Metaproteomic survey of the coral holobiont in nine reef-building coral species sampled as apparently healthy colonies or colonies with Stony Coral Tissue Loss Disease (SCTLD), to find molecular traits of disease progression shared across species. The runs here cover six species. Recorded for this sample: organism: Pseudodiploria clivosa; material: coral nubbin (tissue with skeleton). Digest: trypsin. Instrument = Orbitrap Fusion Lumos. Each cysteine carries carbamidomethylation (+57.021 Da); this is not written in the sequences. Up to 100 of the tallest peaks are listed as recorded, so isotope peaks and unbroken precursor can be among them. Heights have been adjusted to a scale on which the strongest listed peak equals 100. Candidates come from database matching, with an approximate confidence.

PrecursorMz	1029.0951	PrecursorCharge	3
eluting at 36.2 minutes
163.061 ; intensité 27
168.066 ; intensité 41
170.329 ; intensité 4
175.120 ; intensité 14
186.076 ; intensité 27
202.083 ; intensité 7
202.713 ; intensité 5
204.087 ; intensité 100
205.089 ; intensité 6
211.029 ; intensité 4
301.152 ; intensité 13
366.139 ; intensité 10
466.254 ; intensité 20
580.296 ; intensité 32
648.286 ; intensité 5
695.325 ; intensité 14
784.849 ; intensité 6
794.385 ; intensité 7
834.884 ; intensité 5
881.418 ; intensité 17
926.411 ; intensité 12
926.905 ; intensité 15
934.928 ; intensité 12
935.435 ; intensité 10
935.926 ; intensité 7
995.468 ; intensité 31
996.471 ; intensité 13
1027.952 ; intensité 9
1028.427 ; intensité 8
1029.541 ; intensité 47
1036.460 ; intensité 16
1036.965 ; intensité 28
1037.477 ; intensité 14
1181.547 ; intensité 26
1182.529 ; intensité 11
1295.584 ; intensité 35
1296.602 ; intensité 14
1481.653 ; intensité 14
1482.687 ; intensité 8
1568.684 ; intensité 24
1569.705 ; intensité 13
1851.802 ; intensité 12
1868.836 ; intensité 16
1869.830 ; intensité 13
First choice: SN(HexNAc2Hex5)VSWNWNSVDNGPHR
ID confidence: 90%
Not ruled out: none in contention
PTMs: an N-glycan of composition HexNAc2Hex5 on N2
Precursor mass error: +1.8 ppm
Share of listed intensity explained: 71%
Bonds covered: 12 of 15
Precursor neutral mass: 3084.263 Da
Ion assignments: {"204.09": "HexNAc", "168.07": "HexNAc-2H2O", "1295.58": "y11", "580.30": "y5", "995.47": "y9", "1036.97": "Y1^2 M+1", "186.08": "HexNAc-H2O", "1181.55": "y10", "1568.68": "y13", "466.25": "y4", "881.42": "y8", "1036.46": "Y1^2", "1868.84": "Y0", "695.33": "y6", "1481.65": "y12", "175.12": "y1", "1869.83": "Y0 M+1", "301.15": "b3", "996.47": "y9 M+1", "934.93": "Y0^2", "935.44": "Y0^2 M+1", "366.14": "HexHexNAc", "202.08": "b2", "794.39": "y7", "784.85": "y13^2", "205.09": "HexNAc M+1"}